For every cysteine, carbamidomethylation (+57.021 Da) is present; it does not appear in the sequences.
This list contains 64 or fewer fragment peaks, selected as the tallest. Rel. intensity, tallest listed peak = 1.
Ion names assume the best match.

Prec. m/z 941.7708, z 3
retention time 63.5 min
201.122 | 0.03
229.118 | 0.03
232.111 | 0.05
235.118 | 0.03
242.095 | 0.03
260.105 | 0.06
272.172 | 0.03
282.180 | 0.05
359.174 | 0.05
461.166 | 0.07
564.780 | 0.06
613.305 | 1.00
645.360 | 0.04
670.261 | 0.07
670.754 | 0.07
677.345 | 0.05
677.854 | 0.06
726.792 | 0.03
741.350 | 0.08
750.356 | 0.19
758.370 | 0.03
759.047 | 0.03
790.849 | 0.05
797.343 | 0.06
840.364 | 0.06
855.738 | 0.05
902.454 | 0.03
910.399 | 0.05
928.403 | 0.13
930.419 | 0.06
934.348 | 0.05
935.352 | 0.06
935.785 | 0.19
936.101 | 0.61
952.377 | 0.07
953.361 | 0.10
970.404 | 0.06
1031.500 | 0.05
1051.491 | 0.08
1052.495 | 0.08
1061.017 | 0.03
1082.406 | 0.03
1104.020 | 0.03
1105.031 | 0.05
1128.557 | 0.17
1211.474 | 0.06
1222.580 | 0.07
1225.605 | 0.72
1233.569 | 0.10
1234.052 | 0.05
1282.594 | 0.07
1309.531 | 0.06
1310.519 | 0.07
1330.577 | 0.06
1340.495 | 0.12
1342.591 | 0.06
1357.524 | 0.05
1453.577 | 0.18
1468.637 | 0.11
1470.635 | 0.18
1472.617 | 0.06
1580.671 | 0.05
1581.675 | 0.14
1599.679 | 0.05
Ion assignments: int. VE-CO = 201.122, int. VE = 229.118, a2 = 232.111, b2-H2O = 242.095, b2 = 260.105, b3 = 359.174, y9^2+ = 564.780, y10^2+ = 613.305, y5 = 645.360, b11-H2O^2+ = 670.261, b11-NH3^2+ = 670.754, y11^2+ = 677.345, b12-H2O^2+ = 726.792, b13-H2O^2+ = 790.849, y7 = 902.454, prec-H2O^3+ = 935.785, prec-NH3^3+ = 936.101, b8-H2O = 952.377, b8-NH3 = 953.361, b8 = 970.404, y8 = 1031.500, y17-H2O^2+ = 1051.491, b9-NH3 = 1082.406, y18^2+ = 1104.020, y9 = 1128.557, b10-NH3 = 1211.474, y10 = 1225.605, y21^2+ = 1282.594, b11-NH3 = 1340.495, b11 = 1357.524, b12-NH3 = 1453.577, b13-H2O = 1580.671, b13-NH3 = 1581.675
Candidate: QMVEESHEEEELKPPEQEIEIDR
Probability: 99%
Modified residues: none; Molecular formula: C118H187N31O47S; Monoisotopic mass: 2822.2916 Da; Mass error: -0.4 ppm; Explained intensity: 68%; Bond coverage: 11 of 22; From protein: Deubiquitinase MYSM1 (MYSM1, Q5VVJ2); Position in protein: 361-383; Order not shown by the fragments: Q1-M2, S6-E8, Q17-E18, I19-R23

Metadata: Biological source: Homo sapiens. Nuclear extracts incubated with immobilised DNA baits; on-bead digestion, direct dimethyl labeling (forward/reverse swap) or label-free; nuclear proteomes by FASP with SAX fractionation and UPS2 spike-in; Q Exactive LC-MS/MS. Fragmentation method: HCD.